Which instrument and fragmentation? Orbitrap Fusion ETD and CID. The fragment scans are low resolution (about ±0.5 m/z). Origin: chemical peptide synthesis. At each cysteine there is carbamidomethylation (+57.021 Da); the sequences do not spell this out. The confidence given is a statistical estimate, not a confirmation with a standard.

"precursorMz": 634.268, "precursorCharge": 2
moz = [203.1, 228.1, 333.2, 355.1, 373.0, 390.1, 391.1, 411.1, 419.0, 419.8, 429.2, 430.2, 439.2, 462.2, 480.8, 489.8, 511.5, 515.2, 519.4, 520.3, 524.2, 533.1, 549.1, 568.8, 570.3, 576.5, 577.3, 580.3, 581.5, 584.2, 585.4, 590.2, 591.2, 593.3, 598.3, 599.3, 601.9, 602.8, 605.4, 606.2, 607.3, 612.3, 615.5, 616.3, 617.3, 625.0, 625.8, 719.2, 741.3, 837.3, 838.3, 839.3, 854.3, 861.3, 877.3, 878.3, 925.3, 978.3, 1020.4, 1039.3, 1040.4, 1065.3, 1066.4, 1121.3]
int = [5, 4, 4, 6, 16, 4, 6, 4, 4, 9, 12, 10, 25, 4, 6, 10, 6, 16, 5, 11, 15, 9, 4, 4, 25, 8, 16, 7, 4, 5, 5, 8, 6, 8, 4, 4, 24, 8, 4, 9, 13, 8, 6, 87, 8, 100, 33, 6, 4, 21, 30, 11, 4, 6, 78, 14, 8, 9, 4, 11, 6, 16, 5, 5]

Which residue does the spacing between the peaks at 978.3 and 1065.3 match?
For a gap of 87.0, the match is serine (S), with residue mass 87.0.

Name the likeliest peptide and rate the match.
MASTPM(+15.99)GNEGEK
Confidence: 0.99

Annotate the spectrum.
625.0 → p-H2O^2+
877.3 → y8
439.2 → y8^2+
1065.3 → y10
373.0 → b4-H2O
524.2 → y10-H2O^2+
878.3 → y8 iso1
489.8 → y9^2+
978.3 → y9
533.1 → y10^2+
391.1 → b4
1066.4 → y10 iso1
203.1 → b2
1121.3 → b11
568.8 → y11^2+
462.2 → y4
333.2 → y3